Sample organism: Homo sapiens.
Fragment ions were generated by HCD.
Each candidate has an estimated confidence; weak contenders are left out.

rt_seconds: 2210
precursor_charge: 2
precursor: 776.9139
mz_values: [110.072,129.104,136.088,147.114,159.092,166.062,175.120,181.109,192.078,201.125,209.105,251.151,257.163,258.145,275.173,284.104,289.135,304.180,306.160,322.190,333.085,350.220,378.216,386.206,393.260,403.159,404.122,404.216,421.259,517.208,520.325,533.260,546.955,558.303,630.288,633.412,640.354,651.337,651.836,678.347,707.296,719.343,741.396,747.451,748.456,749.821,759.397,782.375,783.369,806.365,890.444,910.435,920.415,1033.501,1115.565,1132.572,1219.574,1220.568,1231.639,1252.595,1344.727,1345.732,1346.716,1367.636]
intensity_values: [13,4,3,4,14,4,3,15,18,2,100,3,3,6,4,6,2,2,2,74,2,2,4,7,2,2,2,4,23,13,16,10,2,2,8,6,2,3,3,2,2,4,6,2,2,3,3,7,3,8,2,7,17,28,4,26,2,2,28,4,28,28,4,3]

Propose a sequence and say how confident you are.
AHLVVINSWEEQK 0.99

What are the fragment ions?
[(110.072, "imm(H)"), (129.104, "y(1)-H2O"), (147.114, "y(1)"), (159.092, "imm(W)"), (181.109, "a(2)"), (209.105, "b(2)"), (251.151, "int HL"), (257.163, "y(2)-H2O"), (258.145, "y(2)-NH3"), (275.173, "y(2)"), (304.180, "b(3)-H2O"), (322.190, "b(3)"), (350.220, "int HLV"), (386.206, "y(3)-H2O"), (393.260, "a(4)"), (404.216, "y(3)"), (421.259, "b(4)"), (517.208, "int NSWE"), (520.325, "b(5)"), (533.260, "y(4)"), (633.412, "b(6)"), (719.343, "y(5)"), (741.396, "y(12)^2"), (747.451, "b(7)"), (920.415, "y(7)"), (1033.501, "y(8)"), (1132.572, "y(9)"), (1231.639, "y(10)"), (1344.727, "y(11)"), (1345.732, "y(11) M+1")]

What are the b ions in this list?
b2, b3, b4, b5, b6 and b7.